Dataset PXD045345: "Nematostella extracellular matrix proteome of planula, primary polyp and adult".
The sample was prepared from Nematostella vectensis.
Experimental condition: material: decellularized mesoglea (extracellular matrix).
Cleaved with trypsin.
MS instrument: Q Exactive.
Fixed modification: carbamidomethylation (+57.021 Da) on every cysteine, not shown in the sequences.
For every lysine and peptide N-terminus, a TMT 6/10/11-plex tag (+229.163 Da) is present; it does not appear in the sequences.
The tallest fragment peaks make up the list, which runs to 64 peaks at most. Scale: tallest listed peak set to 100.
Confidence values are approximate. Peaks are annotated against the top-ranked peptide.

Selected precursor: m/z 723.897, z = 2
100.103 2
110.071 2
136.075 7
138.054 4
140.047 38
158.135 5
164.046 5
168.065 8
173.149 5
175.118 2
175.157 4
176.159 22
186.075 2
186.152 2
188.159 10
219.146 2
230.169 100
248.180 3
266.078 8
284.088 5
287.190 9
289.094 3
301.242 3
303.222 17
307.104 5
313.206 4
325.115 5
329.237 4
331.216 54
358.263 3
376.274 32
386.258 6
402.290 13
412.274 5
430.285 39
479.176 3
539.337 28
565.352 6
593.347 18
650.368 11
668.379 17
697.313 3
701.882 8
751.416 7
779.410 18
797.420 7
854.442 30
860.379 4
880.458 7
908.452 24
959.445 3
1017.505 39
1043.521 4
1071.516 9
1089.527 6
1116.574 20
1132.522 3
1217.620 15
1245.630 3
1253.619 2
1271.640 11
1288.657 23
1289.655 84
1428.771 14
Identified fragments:
y1 +K	376.274
y2 +Y	539.337
y3 +E	668.379
y4 +E	797.420
y5 +G	854.442
y6 +Y	1017.505
y7 +V	1116.574
b1 +T	331.216
b2 +V	430.285
b3 +Y	593.347
b4 +G	650.368
b5 +E	779.410
b6 +E	908.452
b7 +Y	1071.516
y1-H2O	358.263
b2-H2O	412.274
a1	303.222
a2	402.290
a3	565.352
a5	751.416
a6	880.458
a7	1043.521
internal-YGEE	479.176
imm(Y)	136.075
whole tag	230.169
Ranking:
1. TVYGEEYK, probability 99%
PTMs: only the fixed ones
Explained intensity: 60%
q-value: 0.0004
Observed mass: 1445.779 Da